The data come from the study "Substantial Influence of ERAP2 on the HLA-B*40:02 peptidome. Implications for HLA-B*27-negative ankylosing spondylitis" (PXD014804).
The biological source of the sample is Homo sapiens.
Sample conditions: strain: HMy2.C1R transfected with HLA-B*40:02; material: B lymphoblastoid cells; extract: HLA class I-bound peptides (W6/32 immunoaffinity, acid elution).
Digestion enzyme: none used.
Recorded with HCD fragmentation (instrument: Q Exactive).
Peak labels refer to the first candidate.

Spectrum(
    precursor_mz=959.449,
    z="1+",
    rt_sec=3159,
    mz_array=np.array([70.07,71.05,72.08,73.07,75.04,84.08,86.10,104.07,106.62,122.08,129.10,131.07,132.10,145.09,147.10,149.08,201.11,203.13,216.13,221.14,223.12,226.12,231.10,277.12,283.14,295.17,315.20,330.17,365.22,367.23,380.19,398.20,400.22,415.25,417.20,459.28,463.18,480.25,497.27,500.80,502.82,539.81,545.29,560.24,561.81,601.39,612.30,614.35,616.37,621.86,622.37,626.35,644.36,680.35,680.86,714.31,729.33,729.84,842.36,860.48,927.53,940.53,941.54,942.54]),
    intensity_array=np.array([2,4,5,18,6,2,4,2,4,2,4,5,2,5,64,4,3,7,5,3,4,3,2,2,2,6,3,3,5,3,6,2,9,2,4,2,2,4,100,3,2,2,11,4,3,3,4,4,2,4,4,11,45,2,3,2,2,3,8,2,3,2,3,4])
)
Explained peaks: 400.22 -> y4; 497.27 -> y5 +P; 612.30 -> y6 +D; 277.12 -> b2 +FE; 463.18 -> b4 +AD; 560.24 -> b5 +P; 714.31 -> b7 +PG; 842.36 -> b8 +Q; 480.25 -> y5-NH3; 283.14 -> internal-PGQ; 380.19 -> internal-PPGQ; 70.07 -> immonium P; 72.08 -> immonium V
Likeliest peptide: FEADPPGQV
ID confidence: 99%
Molecular formula: C43H62N10O15 | Cleavages seen: 6 of 8 | Protein's organism: Homo sapiens | Residues whose order the peaks leave open: F1-E2, P6-G7